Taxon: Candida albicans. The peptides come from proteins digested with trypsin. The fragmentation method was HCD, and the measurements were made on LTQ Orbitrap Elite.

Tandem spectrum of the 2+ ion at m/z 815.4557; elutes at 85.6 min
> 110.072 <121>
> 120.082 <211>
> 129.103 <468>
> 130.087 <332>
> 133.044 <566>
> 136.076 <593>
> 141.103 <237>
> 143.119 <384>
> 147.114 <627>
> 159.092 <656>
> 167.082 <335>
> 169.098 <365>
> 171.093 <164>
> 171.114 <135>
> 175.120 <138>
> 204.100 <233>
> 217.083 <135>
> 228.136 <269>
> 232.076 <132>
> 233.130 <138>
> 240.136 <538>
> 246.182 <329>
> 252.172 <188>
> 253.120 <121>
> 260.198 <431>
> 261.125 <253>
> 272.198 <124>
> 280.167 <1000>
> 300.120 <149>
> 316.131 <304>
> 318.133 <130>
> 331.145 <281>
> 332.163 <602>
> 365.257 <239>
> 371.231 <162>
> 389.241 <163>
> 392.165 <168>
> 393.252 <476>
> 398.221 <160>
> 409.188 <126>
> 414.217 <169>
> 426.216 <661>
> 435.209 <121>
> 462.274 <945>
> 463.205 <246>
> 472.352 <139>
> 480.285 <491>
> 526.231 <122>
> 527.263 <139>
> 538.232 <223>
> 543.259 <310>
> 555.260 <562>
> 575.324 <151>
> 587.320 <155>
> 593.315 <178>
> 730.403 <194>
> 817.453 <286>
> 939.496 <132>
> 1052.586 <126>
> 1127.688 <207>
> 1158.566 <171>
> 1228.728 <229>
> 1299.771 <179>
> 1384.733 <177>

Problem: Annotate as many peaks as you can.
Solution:
  129.103 y1-H2O
  130.087 y1-NH3
  133.044 immonium C(cam)
  143.119 a2
  147.114 y1
  171.114 b2
  246.182 y2
  331.145 b3
  472.352 y4
  730.403 y13++
  1127.688 y10
  1158.566 b11
  1228.728 y11
  1299.771 y12
  1384.733 b13

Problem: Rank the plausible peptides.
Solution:
1. GIC[+57.0215]ATSVTRPDLLVK (confidence 99%)

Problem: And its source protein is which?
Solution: V-type proton ATPase proteolipid subunit (CUP5, A0A1D8PK00), residues 38 to 52.

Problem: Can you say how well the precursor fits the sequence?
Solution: That is an error of +3.0 ppm, since the calculated m/z is 815.4533.

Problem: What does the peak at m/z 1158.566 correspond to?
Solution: The ion b11 accounts for m/z 1158.566: the first 11 residues (GICATSVTRPD), charge 1+.